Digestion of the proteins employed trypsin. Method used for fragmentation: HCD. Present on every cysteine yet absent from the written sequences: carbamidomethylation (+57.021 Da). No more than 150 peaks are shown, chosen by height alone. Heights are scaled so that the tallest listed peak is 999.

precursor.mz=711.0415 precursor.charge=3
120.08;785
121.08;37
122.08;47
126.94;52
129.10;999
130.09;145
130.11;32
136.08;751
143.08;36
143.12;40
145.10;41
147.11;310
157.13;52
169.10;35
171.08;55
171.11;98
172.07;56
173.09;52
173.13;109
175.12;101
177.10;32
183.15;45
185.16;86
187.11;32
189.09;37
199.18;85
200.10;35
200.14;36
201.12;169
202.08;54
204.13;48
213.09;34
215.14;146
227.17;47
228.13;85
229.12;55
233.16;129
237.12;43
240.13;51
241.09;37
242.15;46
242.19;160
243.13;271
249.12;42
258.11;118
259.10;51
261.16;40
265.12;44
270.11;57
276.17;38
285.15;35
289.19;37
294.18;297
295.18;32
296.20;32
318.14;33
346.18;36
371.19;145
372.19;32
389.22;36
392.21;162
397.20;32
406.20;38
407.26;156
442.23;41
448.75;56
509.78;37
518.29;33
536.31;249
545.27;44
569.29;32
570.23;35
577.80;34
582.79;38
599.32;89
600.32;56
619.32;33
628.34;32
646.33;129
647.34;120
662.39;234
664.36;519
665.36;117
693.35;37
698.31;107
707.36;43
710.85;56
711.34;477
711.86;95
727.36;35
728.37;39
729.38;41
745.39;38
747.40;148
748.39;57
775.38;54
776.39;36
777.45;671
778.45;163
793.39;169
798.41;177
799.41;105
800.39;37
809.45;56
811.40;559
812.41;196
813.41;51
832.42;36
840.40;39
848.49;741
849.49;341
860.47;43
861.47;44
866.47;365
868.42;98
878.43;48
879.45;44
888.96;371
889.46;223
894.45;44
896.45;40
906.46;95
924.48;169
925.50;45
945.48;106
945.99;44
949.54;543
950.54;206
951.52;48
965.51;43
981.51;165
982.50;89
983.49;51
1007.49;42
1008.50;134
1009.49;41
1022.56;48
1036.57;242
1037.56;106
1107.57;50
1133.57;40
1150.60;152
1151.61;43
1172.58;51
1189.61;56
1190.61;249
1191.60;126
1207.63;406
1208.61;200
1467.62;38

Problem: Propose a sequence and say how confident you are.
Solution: {"LKM(ox)SSTFIGNSTAIQELFK": "confident, 99%"}

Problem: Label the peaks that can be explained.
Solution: 120.08 (immonium F); 121.08 (immonium F M+1); 129.10 (y1-H2O); 130.09 (y1-NH3); 130.11 (y1-H2O M+1); 143.12 (int IG-CO); 145.10 (int TA-CO); 147.11 (y1); 171.08 (int ST-H2O); 171.11 (int IG); 172.07 (int GN); 173.09 (int TA); 189.09 (int ST); 202.08 (int NS); 204.13 (y3^2); 215.14 (int EL-CO); 233.16 (int FI-CO); 241.09 (int GNS-H2O); 242.15 (int IQ); 242.19 (b2); 243.13 (int EL); 249.12 (int TF); 258.11 (int QE); 259.10 (int GNS); 261.16 (int FI); 276.17 (y2-H2O); 285.15 (int IGN); 294.18 (y2); 295.18 (y2 M+1); 371.19 (int IQE); 372.19 (b3-NH3); 389.22 (b3); 397.20 (b7-H2O^2); 406.20 (b7^2); 407.26 (y3); 442.23 (int AIQE); 509.78 (y9-H2O^2); 536.31 (y4); 545.27 (b5-H2O); 582.79 (b11-H2O^2); 646.33 (b6-H2O); 664.36 (y5); 665.36 (y5 M+1); 747.40 (b7-CH4SO); 777.45 (y6); 778.45 (y6 M+1); 793.39 (b7-H2O); 798.41 (b15^2); 811.40 (b7); 812.41 (b7 M+1); 813.41 (b7 M+2); 848.49 (y7); 849.49 (y7 M+1); 906.46 (b8-H2O); 924.48 (b8); 945.48 (y17^2); 945.99 (y17^2 M+1); 949.54 (y8); 950.54 (y8 M+1); 981.51 (b9); 1036.57 (y9); 1133.57 (y10-NH3); 1150.60 (y10); 1151.61 (y10 M+1); 1189.61 (y11-H2O); 1190.61 (y11-NH3); 1207.63 (y11)

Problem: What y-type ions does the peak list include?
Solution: y1, y2, y3, y4, y5, y6, y7, y8, y9, y10, y11 and y17.

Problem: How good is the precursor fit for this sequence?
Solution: The computed m/z is 711.0416; the error is therefore -0.2 ppm.

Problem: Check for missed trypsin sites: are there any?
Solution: Cleavage was missed after K2, for a total of 1.

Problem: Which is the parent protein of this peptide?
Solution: Tubulin beta chain (AWC38_SpisGene2882, A0A2B4STP4), residues 933 to 951; the same sequence is also encoded elsewhere (other genes: 2).